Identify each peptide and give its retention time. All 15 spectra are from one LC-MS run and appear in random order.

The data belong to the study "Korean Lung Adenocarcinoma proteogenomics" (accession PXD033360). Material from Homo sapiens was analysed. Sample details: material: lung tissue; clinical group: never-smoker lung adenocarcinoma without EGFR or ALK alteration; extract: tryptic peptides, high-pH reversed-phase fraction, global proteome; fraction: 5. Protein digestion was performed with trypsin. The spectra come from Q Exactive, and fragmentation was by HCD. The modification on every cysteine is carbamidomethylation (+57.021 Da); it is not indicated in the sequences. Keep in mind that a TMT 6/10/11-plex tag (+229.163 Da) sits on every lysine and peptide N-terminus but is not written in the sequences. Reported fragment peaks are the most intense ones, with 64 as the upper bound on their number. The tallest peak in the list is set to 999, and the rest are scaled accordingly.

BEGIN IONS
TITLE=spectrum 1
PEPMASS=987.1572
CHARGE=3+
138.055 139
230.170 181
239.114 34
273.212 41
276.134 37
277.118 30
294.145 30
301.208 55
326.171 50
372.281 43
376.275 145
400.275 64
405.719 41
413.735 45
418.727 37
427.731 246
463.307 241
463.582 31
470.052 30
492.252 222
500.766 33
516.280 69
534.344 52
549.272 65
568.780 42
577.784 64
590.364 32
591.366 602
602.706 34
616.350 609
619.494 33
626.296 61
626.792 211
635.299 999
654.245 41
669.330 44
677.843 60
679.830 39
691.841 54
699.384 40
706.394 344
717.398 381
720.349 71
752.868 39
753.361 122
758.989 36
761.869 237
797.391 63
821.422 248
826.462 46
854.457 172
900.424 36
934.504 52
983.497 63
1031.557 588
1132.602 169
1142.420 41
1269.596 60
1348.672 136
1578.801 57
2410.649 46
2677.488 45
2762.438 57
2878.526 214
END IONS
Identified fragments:
  376.275 y1 +K
  463.307 y2 +S
  534.344 y3 +A
  591.366 y4 +G
  706.394 y5 +D
  821.422 y6 +D
  934.504 y7 +L
  1031.557 y8 +P
  516.280 y8++
  1132.602 y9 +T
  1348.672 y11 +SE
  301.208 b1 +A
  400.275 b2 +V
  616.350 b4 +TD
  717.398 b5 +T
  854.457 b6 +H
  427.731 b6++
  983.497 b7 +E
  492.252 b7++
  549.272 b8++ +N
  577.784 b9++ +G
  1269.596 b10 +D
  635.299 b10++
  691.841 b11++ +L
  720.349 b12++ +G
  699.384 b5-H2O
  418.727 b6-H2O++
  568.780 b9-H2O++
  626.296 b10-H2O++
  761.869 b13-H2O++
  797.391 b14-H2O++
  273.212 a1
  372.281 a2
  826.462 a6
  239.114 int(TH)
  326.171 int(PLD)
  230.170 intact tag
Assignment: AVTDTHENGDLGTASETPLDDGASK (99%)
RT (min): 115.2

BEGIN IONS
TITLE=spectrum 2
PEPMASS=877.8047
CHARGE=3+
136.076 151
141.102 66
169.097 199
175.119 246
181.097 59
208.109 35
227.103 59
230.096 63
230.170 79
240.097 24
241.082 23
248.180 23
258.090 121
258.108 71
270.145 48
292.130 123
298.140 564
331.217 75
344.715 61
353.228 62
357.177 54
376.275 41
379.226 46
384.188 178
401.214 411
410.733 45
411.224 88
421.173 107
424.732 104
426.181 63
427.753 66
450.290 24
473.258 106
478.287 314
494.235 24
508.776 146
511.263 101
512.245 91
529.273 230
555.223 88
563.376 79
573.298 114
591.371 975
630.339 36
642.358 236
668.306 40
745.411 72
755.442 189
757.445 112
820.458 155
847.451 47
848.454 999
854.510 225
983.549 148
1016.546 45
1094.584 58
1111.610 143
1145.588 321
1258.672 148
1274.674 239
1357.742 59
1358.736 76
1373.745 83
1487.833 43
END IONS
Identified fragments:
  175.119 y1 +R
  401.214 y3 +PE
  529.273 y4 +Q
  642.358 y5 +L
  755.442 y6 +I
  854.510 y7 +V
  983.549 y8 +E
  1111.610 y9 +Q
  1274.674 y10 +Y
  1373.745 y11 +V
  331.217 b1 +T
  478.287 b2 +F
  591.371 b3 +L
  848.454 b5 +PC
  1016.546 b7 +PA
  1145.588 b8 +E
  1258.672 b9 +L
  1357.742 b10 +V
  384.188 y3-NH3
  511.263 y4-H2O
  512.245 y4-NH3
  1094.584 y9-NH3
  450.290 a2
  563.376 a3
  820.458 a5
  141.102 int(PA-CO)
  169.097 int(PA)
  227.103 int(PE)
  230.096 int(PC-CO)
  240.097 int(QE-H2O)
  258.090 int(PC)
  258.108 int(QE)
  292.130 int(YQ)
  298.140 int(PAE)
  357.177 int(QEV)
  411.224 int(PAEL)
  421.173 int(YQE)
  426.181 int(PCPA)
  555.223 int(PCPAE)
  668.306 int(PCPAEL)
  136.076 imm. Y
  230.170 intact tag
  1358.736 b10 M+1
Assignment: TFLPCPAELVYQEVILQPER (99%)
RT (min): 177.6

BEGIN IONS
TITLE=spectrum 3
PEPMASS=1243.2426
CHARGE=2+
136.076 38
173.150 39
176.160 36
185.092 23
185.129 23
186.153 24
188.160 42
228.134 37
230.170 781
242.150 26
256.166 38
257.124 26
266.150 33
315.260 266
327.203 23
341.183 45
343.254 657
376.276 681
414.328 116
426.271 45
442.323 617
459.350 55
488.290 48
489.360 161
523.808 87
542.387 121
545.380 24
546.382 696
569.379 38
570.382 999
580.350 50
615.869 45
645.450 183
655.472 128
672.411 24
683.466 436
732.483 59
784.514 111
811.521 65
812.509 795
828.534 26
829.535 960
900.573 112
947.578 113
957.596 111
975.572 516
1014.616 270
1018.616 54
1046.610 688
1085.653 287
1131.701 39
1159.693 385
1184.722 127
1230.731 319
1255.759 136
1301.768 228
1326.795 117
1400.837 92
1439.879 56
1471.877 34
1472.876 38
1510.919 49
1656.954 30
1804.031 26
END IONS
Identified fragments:
  376.276 y1 +K
  489.360 y2 +I
  546.382 y3 +G
  645.450 y4 +V
  732.483 y5 +S
  829.535 y6 +P
  900.573 y7 +A
  957.596 y8 +G
  1014.616 y9 +G
  1085.653 y10 +A
  1184.722 y11 +V
  1255.759 y12 +A
  1326.795 y13 +A
  1439.879 y14 +L
  1510.919 y15 +A
  343.254 b1 +L
  442.323 b2 +V
  570.382 b3 +Q
  683.466 b4 +I
  812.509 b5 +E
  975.572 b6 +Y
  1046.610 b7 +A
  1159.693 b8 +L
  1230.731 b9 +A
  1301.768 b10 +A
  1400.837 b11 +V
  1471.877 b12 +A
  1656.954 b15 +GGA
  811.521 y6-H2O
  315.260 a1
  414.328 a2
  542.387 a3
  655.472 a4
  784.514 a5
  947.578 a6
  1018.616 a7
  1131.701 a8
  185.092 int(PS)
  185.129 int(AL)
  228.134 int(VQ)
  242.150 int(QI)
  256.166 int(ALA)
  257.124 int(AGGA)
  327.203 int(ALAA)
  341.183 int(PSVG)
  136.076 imm. Y
  230.170 intact tag
  1472.876 b12 M+1
Assignment: LVQIEYALAAVAGGAPSVGIK (99%)
RT (min): 179.6

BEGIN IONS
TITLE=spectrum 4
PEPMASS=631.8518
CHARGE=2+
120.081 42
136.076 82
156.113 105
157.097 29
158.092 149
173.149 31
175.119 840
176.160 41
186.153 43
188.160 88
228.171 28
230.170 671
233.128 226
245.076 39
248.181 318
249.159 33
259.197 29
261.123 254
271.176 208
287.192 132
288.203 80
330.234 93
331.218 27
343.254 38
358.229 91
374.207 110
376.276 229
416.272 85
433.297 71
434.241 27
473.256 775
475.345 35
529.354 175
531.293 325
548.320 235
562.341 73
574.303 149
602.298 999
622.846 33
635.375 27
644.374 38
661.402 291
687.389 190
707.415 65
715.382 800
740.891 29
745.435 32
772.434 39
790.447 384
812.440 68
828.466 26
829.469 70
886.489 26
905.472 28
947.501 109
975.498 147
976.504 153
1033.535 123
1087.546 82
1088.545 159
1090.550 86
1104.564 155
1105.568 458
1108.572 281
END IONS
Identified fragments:
  175.119 y1 +R
  288.203 y2 +L
  548.320 y4 +PY
  661.402 y5 +L
  790.447 y6 +E
  905.472 y7 +D
  976.504 y8 +A
  287.192 b1 +G
  358.229 b2 +A
  473.256 b3 +D
  602.298 b4 +E
  715.382 b5 +L
  812.440 b6 +P
  975.498 b7 +Y
  158.092 y1-NH3
  271.176 y2-NH3
  434.241 y3-NH3
  531.293 y4-NH3
  644.374 y5-NH3
  772.434 y6-H2O
  259.197 a1
  330.234 a2
  574.303 a4
  687.389 a5
  947.501 a7
  622.846 parent-H2O++
  233.128 int(PY-CO)
  245.076 int(DE)
  261.123 int(PY)
  374.207 int(LPY)
  136.076 imm. Y
  230.170 intact tag
Assignment: GADELPYLR (99%)
RT (min): 131.0

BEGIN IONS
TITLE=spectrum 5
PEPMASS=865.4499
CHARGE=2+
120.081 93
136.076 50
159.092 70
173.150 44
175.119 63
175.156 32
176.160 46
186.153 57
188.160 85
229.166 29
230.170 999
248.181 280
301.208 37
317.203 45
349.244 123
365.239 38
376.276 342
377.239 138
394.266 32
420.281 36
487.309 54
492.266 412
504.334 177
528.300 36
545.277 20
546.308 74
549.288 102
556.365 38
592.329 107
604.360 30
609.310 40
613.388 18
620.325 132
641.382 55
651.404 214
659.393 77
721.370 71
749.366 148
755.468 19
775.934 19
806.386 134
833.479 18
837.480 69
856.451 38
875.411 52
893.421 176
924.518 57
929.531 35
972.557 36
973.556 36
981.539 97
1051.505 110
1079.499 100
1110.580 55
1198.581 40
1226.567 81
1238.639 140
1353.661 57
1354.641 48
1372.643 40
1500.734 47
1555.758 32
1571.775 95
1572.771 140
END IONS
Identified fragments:
  376.276 y1 +K
  504.334 y2 +Q
  651.404 y3 +F
  837.480 y4 +W
  924.518 y5 +S
  981.539 y6 +G
  1110.580 y7 +E
  1238.639 y9 +GA
  1353.661 y10 +D
  377.239 b1 +F
  492.266 b2 +D
  549.288 b3 +G
  620.325 b4 +A
  749.366 b5 +E
  806.386 b6 +G
  893.421 b7 +S
  1079.499 b8 +W
  1226.567 b9 +F
  487.309 y2-NH3
  875.411 b7-H2O
  349.244 a1
  592.329 a4
  721.370 a5
  1051.505 a8
  1198.581 a9
  856.451 parent-H2O++
  120.081 imm. F
  159.092 imm. W
  230.170 intact tag
Assignment: FDGAEGSWFQK (99%)
RT (min): 154.9

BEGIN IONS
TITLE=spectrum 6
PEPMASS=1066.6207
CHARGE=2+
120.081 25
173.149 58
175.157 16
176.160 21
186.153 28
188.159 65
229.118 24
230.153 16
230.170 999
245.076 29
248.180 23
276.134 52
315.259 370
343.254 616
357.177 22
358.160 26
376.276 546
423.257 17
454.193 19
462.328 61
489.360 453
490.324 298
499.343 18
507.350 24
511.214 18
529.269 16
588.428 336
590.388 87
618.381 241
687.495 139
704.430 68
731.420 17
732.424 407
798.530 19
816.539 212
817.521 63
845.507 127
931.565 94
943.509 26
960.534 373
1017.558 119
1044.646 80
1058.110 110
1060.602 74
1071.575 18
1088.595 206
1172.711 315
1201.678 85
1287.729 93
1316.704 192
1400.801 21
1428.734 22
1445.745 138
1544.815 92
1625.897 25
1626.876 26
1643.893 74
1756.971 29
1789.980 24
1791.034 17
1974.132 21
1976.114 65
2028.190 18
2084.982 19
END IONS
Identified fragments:
  376.276 y1 +K
  489.360 y2 +L
  588.428 y3 +V
  687.495 y4 +V
  816.539 y5 +E
  931.565 y6 +D
  1044.646 y7 +L
  1172.711 y9 +GA
  1287.729 y10 +D
  1789.980 y14
  343.254 b1 +I
  490.324 b2 +F
  618.381 b3 +Q
  732.424 b4 +N
  845.507 b5 +L
  960.534 b6 +D
  1017.558 b7 +G
  1088.595 b8 +A
  1201.678 b9 +L
  1316.704 b10 +D
  1445.745 b11 +E
  1544.815 b12 +V
  1643.893 b13 +V
  1756.971 b14 +L
  798.530 y5-H2O
  943.509 b6-NH3
  1071.575 b8-NH3
  315.259 a1
  462.328 a2
  590.388 a3
  704.430 a4
  1060.602 a8
  1058.110 parent-NH3++
  229.118 int(LD)
  245.076 int(DE)
  276.134 int(FQ)
  357.177 int(LDGA)
  358.160 int(LDE)
  120.081 imm. F
  230.170 intact tag
Assignment: IFQNLDGALDEVVLK (99%)
RT (min): 175.4

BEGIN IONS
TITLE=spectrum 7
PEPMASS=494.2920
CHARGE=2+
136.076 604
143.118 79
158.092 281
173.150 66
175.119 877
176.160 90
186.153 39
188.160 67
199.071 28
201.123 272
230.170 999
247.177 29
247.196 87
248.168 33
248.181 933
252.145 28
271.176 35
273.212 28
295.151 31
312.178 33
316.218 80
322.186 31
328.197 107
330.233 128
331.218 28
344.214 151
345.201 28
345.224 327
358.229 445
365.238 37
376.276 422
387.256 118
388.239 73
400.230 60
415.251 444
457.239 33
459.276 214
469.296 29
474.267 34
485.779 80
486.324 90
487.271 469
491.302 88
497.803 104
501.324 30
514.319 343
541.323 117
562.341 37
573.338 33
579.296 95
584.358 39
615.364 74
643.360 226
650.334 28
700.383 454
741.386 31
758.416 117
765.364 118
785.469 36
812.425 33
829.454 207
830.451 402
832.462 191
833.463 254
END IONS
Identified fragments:
  175.119 y1 +R
  345.224 y3 +GL
  474.267 y4 +E
  573.338 y5 +V
  344.214 b1 +N
  415.251 b2 +A
  514.319 b3 +V
  643.360 b4 +E
  700.383 b5 +G
  158.092 y1-NH3
  271.176 y2-NH3
  328.197 y3-NH3
  457.239 y4-NH3
  316.218 a1
  387.256 a2
  486.324 a3
  615.364 a4
  485.779 parent-NH3++
  230.170 intact tag
Assignment: NAVEGLR (99%)
RT (min): 86.4

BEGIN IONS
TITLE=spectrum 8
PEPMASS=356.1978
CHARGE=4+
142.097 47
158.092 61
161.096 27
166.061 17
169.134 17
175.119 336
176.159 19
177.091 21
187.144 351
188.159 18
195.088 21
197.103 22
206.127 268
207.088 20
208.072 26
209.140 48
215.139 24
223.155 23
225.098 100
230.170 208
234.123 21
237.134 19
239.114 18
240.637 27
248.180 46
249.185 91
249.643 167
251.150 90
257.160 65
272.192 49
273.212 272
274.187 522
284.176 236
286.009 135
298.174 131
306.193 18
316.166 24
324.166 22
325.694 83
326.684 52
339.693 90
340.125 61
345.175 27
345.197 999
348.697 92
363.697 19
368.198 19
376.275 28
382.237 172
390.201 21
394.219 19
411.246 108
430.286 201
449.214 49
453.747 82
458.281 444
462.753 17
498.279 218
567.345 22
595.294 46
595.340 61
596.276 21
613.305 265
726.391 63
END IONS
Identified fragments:
  175.119 y1 +R
  274.187 y2 +V
  411.246 y3 +H
  206.127 y3++
  498.279 y4 +S
  249.643 y4++
  613.305 y5 +D
  726.391 y6 +L
  363.697 y6++
  345.197 b1 +D
  458.281 b2 +L
  595.340 b3 +H
  298.174 b3++
  348.697 b4++ +T
  462.753 b6++ +LD
  158.092 y1-NH3
  257.160 y2-NH3
  394.219 y3-NH3
  240.637 y4-H2O++
  595.294 y5-H2O
  596.276 y5-NH3
  339.693 b4-H2O++
  453.747 b6-H2O++
  430.286 a2
  567.345 a3
  187.144 int(TL-CO)
  197.103 int(SH-CO)
  207.088 int(SH-H2O)
  209.140 int(HV-CO)
  215.139 int(TL)
  223.155 int(LH-CO)
  225.098 int(SH)
  237.134 int(HV)
  239.114 int(HT)
  251.150 int(LH)
  324.166 int(SHV)
  340.125 int(DSH)
  230.170 intact tag
Assignment: DLHTLDSHVR (99%)
RT (min): 85.5

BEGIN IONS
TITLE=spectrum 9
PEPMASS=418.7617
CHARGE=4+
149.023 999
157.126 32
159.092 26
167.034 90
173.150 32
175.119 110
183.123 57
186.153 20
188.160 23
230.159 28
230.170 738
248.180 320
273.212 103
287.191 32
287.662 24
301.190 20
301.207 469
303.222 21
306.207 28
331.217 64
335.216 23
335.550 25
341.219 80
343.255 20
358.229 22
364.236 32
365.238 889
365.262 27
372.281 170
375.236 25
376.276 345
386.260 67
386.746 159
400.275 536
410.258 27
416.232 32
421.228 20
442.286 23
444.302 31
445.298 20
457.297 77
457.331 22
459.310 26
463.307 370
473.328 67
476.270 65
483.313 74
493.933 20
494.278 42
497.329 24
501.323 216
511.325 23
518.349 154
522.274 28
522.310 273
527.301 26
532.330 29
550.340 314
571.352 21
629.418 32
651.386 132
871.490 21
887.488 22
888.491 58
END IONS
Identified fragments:
  376.276 y1 +K
  463.307 y2 +S
  550.340 y3 +S
  651.386 y4 +T
  301.207 b1 +A
  400.275 b2 +V
  501.323 b3 +T
  511.325 b5++ +KY
  445.298 y2-H2O
  532.330 y3-H2O
  483.313 b3-H2O
  273.212 a1
  372.281 a2
  473.328 a3
  230.170 intact tag
Assignment: AVTKYTSSK (99%)
RT (min): 77.3

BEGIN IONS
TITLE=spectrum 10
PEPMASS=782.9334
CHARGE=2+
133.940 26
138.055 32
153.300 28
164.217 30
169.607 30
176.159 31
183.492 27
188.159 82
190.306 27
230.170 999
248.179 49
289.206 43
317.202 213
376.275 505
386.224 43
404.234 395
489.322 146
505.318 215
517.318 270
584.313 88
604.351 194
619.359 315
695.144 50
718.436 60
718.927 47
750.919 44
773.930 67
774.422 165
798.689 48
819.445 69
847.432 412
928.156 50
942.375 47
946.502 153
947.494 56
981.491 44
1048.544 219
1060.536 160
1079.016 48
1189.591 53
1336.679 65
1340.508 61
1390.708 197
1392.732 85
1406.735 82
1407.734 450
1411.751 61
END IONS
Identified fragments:
  376.275 y1 +K
  505.318 y2 +E
  619.359 y3 +N
  718.436 y4 +V
  1048.544 y7 +SNE
  317.202 b1 +S
  404.234 b2 +S
  517.318 b3 +L
  604.351 b4 +S
  847.432 b6 +NE
  946.502 b7 +V
  1060.536 b8 +N
  1189.591 b9 +E
  386.224 b2-H2O
  289.206 a1
  489.322 a3
  819.445 a6
  773.930 parent-H2O++
  774.422 parent-NH3++
  230.170 intact tag
Assignment: SSLSNEVNEK (99%)
RT (min): 97.8

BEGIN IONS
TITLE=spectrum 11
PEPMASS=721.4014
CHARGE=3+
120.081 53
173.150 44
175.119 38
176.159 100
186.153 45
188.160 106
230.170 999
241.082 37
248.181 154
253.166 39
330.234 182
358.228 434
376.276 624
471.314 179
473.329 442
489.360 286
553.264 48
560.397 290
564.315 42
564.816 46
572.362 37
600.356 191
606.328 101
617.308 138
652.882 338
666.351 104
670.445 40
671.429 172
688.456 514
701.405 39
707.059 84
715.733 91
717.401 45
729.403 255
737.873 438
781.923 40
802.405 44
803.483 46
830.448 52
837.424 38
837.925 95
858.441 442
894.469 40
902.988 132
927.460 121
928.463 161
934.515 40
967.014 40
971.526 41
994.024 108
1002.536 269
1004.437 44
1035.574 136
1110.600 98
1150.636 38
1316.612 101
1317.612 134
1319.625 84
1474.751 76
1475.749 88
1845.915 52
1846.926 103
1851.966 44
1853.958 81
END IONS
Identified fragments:
  376.276 y1 +K
  489.360 y2 +L
  560.397 y3 +A
  688.456 y4 +Q
  803.483 y5 +D
  934.515 y6 +M
  1035.574 y7 +T
  652.882 y9++ +LR
  717.401 y10++ +E
  781.923 y11++ +E
  902.988 y13++ +LE
  358.228 b1 +Q
  471.314 b2 +L
  600.356 b3 +E
  729.403 b4 +E
  858.441 b5 +E
  971.526 b6 +L
  564.315 b7++ +R
  1474.751 b10 +TMD
  737.873 b10++
  837.424 b12++ +QA
  670.445 y4-H2O
  671.429 y4-NH3
  837.925 y12-NH3++
  894.469 y13-NH3++
  1110.600 b7-NH3
  606.328 b8-NH3++
  330.234 a1
  572.362 a3
  701.405 a4
  830.448 a5
  715.733 parent-NH3+++
  230.170 intact tag
  564.816 b7++ M+1
  1475.749 b10 M+1
Assignment: QLEEELRTMDQALK (99%)
RT (min): 153.7

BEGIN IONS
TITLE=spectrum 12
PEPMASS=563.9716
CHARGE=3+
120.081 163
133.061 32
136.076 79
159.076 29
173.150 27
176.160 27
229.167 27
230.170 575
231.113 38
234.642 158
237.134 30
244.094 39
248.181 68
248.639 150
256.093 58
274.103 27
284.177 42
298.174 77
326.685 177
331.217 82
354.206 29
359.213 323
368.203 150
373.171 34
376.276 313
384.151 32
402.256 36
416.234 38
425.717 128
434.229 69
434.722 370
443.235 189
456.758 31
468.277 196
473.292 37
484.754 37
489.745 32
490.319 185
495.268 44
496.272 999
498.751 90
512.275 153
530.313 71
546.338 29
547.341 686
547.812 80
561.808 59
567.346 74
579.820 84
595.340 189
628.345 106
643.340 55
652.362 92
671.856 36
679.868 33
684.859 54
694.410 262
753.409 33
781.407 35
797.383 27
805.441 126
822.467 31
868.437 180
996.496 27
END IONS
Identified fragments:
  376.276 y1 +K
  490.319 y2 +N
  547.341 y3 +G
  694.410 y4 +F
  822.467 y5 +Q
  359.213 b1 +E
  496.272 b2 +H
  248.639 b2++
  595.340 b3 +V
  298.174 b3++
  652.362 b4 +G
  326.685 b4++
  753.409 b5 +T
  868.437 b6 +D
  434.722 b6++
  996.496 b7 +Q
  498.751 b7++
  473.292 y2-NH3
  530.313 y3-NH3
  805.441 y5-NH3
  368.203 b5-H2O++
  425.717 b6-H2O++
  489.745 b7-H2O++
  331.217 a1
  468.277 a2
  567.346 a3
  159.076 int(GT)
  237.134 int(HV)
  244.094 int(DQ)
  256.093 int(GTD-H2O)
  274.103 int(GTD)
  373.171 int(VGTD)
  120.081 imm. F
  230.170 intact tag
Assignment: EHVGTDQFGNK (99%)
RT (min): 90.2

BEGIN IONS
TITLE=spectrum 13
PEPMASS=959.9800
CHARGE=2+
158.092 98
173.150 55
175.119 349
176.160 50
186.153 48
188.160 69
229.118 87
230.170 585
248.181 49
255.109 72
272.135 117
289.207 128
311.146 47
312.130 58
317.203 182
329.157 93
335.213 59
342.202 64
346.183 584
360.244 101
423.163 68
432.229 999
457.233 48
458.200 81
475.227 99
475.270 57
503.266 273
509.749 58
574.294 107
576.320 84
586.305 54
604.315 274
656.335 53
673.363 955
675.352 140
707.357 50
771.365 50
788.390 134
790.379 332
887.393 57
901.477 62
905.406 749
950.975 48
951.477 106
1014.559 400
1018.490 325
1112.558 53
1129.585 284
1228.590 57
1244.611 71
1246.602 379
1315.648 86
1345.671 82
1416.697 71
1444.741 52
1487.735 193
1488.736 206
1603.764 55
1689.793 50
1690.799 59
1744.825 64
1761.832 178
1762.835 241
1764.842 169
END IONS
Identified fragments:
  175.119 y1 +R
  346.183 y3 +GN
  475.227 y4 +E
  574.294 y5 +V
  673.363 y6 +V
  788.390 y7 +D
  901.477 y8 +I
  1014.559 y9 +L
  1129.585 y10 +D
  1244.611 y11 +D
  1315.648 y12 +A
  1416.697 y13 +T
  1487.735 y14 +A
  317.203 b1 +S
  432.229 b2 +D
  503.266 b3 +A
  604.315 b4 +T
  675.352 b5 +A
  790.379 b6 +D
  905.406 b7 +D
  1018.490 b8 +L
  1246.602 b10 +ID
  1345.671 b11 +V
  1444.741 b12 +V
  158.092 y1-NH3
  272.135 y2-NH3
  329.157 y3-NH3
  458.200 y4-NH3
  656.335 y6-NH3
  771.365 y7-NH3
  1112.558 y10-NH3
  586.305 b4-H2O
  887.393 b7-H2O
  1228.590 b10-H2O
  289.207 a1
  475.270 a3
  576.320 a4
  950.975 parent-H2O++
  951.477 parent-NH3++
  229.118 int(DL)
  342.202 int(DLI)
  457.233 int(DDLI)
  230.170 intact tag
  1488.736 y14 M+1
Assignment: SDATADDLIDVVEGNR (99%)
RT (min): 158.8

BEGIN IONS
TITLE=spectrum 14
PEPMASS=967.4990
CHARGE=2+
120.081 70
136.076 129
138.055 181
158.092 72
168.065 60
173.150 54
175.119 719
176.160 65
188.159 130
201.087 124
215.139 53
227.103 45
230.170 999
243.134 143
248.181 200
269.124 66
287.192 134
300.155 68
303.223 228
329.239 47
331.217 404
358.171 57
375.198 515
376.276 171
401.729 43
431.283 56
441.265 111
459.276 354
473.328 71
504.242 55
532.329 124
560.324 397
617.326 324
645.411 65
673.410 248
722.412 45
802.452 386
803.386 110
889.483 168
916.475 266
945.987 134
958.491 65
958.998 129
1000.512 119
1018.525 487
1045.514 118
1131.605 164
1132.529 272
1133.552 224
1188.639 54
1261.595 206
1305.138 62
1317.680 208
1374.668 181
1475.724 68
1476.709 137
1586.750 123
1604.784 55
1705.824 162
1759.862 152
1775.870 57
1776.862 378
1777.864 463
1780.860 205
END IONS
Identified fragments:
  175.119 y1 +R
  375.198 y3 +AE
  504.242 y4 +E
  617.326 y5 +L
  803.386 y7 +GE
  916.475 y8 +L
  1045.514 y9 +E
  1261.595 y11 +ES
  1374.668 y12 +L
  1475.724 y13 +T
  331.217 b1 +T
  459.276 b2 +Q
  560.324 b3 +T
  673.410 b4 +L
  802.452 b5 +E
  889.483 b6 +S
  1018.525 b7 +E
  1131.605 b8 +L
  1188.639 b9 +G
  1317.680 b10 +E
  1759.862 b14
  158.092 y1-NH3
  358.171 y3-NH3
  1586.750 y14-NH3
  441.265 b2-H2O
  1000.512 b7-H2O
  303.223 a1
  431.283 a2
  532.329 a3
  645.411 a4
  958.491 parent-H2O++
  201.087 int(EA)
  215.139 int(TL)
  243.134 int(LE)
  300.155 int(ELG)
  230.170 intact tag
  958.998 parent-H2O++ M+1
Assignment: TQTLESELGELEAER (99%)
RT (min): 156.2

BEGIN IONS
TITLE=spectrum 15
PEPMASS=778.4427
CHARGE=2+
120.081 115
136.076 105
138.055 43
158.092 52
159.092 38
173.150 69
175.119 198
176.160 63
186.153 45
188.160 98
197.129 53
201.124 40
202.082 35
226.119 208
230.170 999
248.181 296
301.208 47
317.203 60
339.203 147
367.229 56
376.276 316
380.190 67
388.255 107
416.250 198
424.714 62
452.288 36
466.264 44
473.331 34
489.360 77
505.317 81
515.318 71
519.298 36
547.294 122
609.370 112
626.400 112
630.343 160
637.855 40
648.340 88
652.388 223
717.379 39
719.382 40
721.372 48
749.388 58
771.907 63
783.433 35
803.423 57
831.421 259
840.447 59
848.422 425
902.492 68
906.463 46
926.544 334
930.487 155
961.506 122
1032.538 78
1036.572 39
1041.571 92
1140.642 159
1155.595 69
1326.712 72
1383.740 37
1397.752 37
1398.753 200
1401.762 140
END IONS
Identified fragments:
  175.119 y1 +R
  626.400 y5
  926.544 y8 +SNV
  1041.571 y9 +D
  1140.642 y10 +V
  416.250 b1 +W
  515.318 b2 +V
  630.343 b3 +D
  717.379 b4 +S
  831.421 b5 +N
  930.487 b6 +V
  1155.595 b8 +PQ
  158.092 y1-NH3
  609.370 y5-NH3
  388.255 a1
  803.423 a5
  902.492 a6
  339.203 int(PQI)
  452.288 int(PQII)
  159.092 imm. W
  230.170 intact tag
Assignment: WVDSNVPQIIR (99%)
RT (min): 150.9